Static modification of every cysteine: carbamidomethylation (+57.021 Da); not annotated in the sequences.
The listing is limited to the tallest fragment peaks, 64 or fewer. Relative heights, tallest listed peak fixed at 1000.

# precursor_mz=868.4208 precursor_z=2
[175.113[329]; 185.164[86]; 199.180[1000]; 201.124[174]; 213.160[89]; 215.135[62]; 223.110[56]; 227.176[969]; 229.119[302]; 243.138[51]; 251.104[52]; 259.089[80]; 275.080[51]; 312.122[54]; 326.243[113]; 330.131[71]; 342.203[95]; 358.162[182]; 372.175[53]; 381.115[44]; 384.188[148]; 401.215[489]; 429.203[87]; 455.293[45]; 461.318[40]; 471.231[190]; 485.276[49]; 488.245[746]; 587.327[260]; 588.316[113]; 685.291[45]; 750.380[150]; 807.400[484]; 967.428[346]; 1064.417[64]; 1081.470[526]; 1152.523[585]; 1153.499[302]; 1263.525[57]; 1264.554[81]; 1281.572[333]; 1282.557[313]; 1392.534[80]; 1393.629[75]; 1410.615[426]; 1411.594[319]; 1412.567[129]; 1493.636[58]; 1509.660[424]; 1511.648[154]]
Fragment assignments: 401.215 y3 +PER, 488.245 y4 +S, 750.380 y6 +YV, 807.400 y7 +G, 967.428 y8 +C, 1081.470 y9 +N, 1152.523 y10 +A, 1281.572 y11 +E, 1410.615 y12 +E, 1509.660 y13 +V, 227.176 b2 +II, 326.243 b3 +V, 455.293 b4 +E, 384.188 y3-NH3, 1263.525 y11-H2O, 199.180 a2, 185.164 internal IV-CO, 201.124 internal VE-CO, 213.160 internal IV, 229.119 internal VE, 275.080 internal NC, 312.122 internal EEA-H2O, 330.131 internal EEA, 342.203 internal IVE, 358.162 internal VEE
Proposed peptides:
* IIVEEANCGYVSPER | 0.99
Modified residues: only the fixed ones
Formula: C74H118N20O26S
Error: +1.4 ppm
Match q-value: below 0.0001
Measured neutral mass: 1734.827 Da

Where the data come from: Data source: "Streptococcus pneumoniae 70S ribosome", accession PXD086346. Sample species: Streptococcus pneumoniae TIGR4. The sample: strain: TIGR4; material: purified 70S ribosome; genotype: wild type; extract: in-gel trypsin digest, three gel slices. Digestion of the proteins employed trypsin. The spectra were recorded on Q Exactive HF.